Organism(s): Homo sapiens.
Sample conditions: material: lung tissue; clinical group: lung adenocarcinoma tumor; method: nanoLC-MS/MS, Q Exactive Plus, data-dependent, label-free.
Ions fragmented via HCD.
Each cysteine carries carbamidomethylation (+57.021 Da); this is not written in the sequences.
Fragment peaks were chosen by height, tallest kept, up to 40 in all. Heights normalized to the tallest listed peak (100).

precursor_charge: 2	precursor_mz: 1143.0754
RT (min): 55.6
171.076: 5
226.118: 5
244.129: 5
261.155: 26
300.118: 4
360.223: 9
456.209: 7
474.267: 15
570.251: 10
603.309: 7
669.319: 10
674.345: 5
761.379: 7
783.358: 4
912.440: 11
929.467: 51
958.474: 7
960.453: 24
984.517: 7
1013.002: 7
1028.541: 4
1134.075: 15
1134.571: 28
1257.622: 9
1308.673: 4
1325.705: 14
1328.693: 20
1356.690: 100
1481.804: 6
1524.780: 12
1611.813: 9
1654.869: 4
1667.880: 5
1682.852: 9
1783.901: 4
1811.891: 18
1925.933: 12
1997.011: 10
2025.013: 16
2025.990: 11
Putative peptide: STEATQWRPSLVPASAENVNK 0.99
Modified residues: none
Elemental formula: C98H157N29O34
Calculated monoisotopic mass: 2284.1448 Da
Backbone bonds with an ion: 12 of 20
Source protein: Inter-alpha-trypsin inhibitor heavy chain H4 (ITIH4, Q14624)
Taxon: Homo sapiens
Neutral mass: 2284.136 Da
Matched peaks: 261.155 y2, 360.223 y3, 474.267 y4, 603.309 y5, 674.345 y6, 761.379 y7, 929.467 y9, 1028.541 y10, 1325.705 y13, 1481.804 y14, 1667.880 y15, 984.517 y18++, 960.453 b8, 1257.622 b11, 1356.690 b12, 1524.780 b14, 1611.813 b15, 1682.852 b16, 1811.891 b17, 1925.933 b18, 2025.013 b19, 1013.002 b19++, 244.129 y2-NH3, 912.440 y9-NH3, 1308.673 y13-NH3, 171.076 b2-H2O, 300.118 b3-H2O, 1328.693 a12, 1783.901 a17, 1997.011 a19, 1134.075 p-H2O++, 1134.571 p-NH3++, 456.209 internal-PASAE, 570.251 internal-PASAEN